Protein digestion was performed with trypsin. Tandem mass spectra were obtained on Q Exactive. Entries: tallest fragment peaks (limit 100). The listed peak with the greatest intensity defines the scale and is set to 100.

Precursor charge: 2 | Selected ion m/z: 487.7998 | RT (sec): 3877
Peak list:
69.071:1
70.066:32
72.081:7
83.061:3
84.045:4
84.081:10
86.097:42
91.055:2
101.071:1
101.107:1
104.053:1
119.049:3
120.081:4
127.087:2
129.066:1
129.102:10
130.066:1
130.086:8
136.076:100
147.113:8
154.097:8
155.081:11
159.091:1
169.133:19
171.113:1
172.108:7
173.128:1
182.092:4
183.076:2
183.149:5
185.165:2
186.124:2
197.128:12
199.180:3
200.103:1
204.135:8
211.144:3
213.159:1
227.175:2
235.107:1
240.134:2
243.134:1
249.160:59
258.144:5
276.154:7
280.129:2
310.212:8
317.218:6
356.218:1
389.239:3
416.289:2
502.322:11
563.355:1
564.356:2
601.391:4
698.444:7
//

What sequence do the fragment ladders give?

Precursor m/z 487.7998 at 2+ works out to 973.585 Da neutral mass.

The y series goes from the C-terminus, and its starting value is water plus a proton (19.018):
y1 147.113: +128.095 = K
y2 276.154: +129.041 = E
y3 389.239: +113.085 = L/I
y4 502.322: +113.083 = L/I
y5 601.391: +99.069 = V
y6 698.444: +97.053 = P
What remains between the final y ion and the whole peptide (MH+)? 276.15 = a gap that may be L/I + Y (this step gives no order)

Combined: {276.15}PVLLEK. These steps give only the mass of each gap. L stands for leucine or isoleucine, which have the same mass.

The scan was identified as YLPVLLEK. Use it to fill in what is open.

- YL: calculated 276.147, observed 276.15
Peptide mass: 973.585 Da (calculated).

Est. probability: 0.99
Peak annotations:
70.07  P immonium
72.08  V immonium
84.05  E-H2O immonium
84.08  K-NH3 immonium
86.10  L/I immonium
101.11  K immonium
129.10  y1-H2O
130.09  y1-NH3
136.08  Y immonium
147.11  y1
169.13  int(PV-CO)
183.15  int(LP-CO)
185.17  int(VL-CO)
197.13  int(PV)
199.18  int(LL-CO)
211.14  int(LP)
213.16  int(VL)
227.18  int(LL)
243.13  int(LE)
249.16  a2
258.14  y2-H2O
276.15  y2
310.21  int(LPV)
356.22  int(LLE)
389.24  y3
502.32  y4
601.39  y5
698.44  y6